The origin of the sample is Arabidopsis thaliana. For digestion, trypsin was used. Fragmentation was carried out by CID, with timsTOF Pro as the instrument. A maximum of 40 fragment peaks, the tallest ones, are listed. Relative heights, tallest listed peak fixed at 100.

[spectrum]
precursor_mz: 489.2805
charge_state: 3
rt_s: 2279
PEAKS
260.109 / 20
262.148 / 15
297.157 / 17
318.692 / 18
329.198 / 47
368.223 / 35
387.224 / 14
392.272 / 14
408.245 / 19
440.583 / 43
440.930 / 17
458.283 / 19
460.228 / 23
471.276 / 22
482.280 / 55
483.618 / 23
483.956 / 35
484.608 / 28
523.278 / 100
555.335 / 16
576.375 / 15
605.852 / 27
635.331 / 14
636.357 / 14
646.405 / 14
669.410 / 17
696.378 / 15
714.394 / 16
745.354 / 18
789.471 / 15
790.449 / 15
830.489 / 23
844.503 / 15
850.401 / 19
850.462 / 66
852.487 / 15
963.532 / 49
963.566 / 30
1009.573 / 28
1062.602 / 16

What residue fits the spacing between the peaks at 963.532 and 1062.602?
Measured gap 99.070 versus residue mass 99.068: a match to valine (V).

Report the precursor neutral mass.
Take the m/z, subtract 1.00728, multiply what remains by 3, and you get 1464.820 Da.

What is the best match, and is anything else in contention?
KQFVIDVLH(cam)PGR, probable, 90%

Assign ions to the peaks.
523.278 y4, 850.462 y7, 482.280 y8²⁺, 963.532 y8, 329.198 y3, 368.223 y6²⁺, 483.956 p-NH3³⁺ 13C, 483.618 p-NH3³⁺, 830.489 b7, 714.394 b6-NH3, 1062.602 y9, 262.148 y4²⁺, 636.357 y5

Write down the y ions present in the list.
y3, y4, y5, y6, y7, y8 and y9.

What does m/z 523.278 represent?
Ion: y4. m/z: 523.278. Corresponds to the last 4 residues (HPGR), charge 1+.